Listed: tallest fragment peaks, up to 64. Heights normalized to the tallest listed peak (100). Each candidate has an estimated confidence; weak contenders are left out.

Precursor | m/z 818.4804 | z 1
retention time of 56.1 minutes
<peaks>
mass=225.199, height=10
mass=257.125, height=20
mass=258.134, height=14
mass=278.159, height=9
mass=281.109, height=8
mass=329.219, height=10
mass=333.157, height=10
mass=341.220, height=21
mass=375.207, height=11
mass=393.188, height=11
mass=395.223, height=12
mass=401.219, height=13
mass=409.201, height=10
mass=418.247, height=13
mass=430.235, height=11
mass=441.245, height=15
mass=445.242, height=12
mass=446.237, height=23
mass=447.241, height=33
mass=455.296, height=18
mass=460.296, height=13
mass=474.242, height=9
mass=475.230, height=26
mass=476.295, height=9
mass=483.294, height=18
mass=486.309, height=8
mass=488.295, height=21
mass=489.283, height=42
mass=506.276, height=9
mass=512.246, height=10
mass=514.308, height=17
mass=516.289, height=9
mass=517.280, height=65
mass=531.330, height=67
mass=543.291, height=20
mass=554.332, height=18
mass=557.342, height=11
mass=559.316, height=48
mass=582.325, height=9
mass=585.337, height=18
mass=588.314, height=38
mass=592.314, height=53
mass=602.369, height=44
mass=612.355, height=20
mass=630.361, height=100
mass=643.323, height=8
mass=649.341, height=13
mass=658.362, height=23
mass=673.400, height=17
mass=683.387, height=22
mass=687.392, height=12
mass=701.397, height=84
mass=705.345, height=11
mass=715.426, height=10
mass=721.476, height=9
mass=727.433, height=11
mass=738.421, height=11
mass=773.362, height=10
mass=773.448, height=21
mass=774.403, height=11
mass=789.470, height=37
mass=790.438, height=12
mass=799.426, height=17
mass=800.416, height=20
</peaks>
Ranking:
1. LLFGGAAAV (very strong, 99%)
Theoretical neutral mass: 817.4698 Da
Matched intensity: 40%
From protein: Bcl-2-like protein 13 (BCL2L13, Q9BXK5)
Species: Homo sapiens
Precursor neutral mass: 817.473 Da
Peaks accounted for:
| m/z | ion |
|---|---|
| 257.125 | internal GGAA |
| 333.157 | internal FGGA |
| 375.207 | internal LFGG |
| 445.242 | y6 |
| 460.296 | a5 |
| 488.295 | b5 |
| 531.330 | a6 |
| 559.316 | b6 |
| 592.314 | y7 |
| 602.369 | a7 |
| 612.355 | b7-H2O |
| 630.361 | b7 |
| 673.400 | a8 |
| 683.387 | b8-H2O |
| 701.397 | b8 |

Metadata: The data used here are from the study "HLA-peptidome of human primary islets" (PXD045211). Organism(s): Homo sapiens. Conditions of this sample: material: pancreatic islets; clinical group: non-diabetic donor; treatment: none (untreated); extract: HLA class I-bound peptides (W6/32 immunoprecipitation). Take into account that no protease digestion was applied to these peptides. Mass spectrometer used: timsTOF SCP.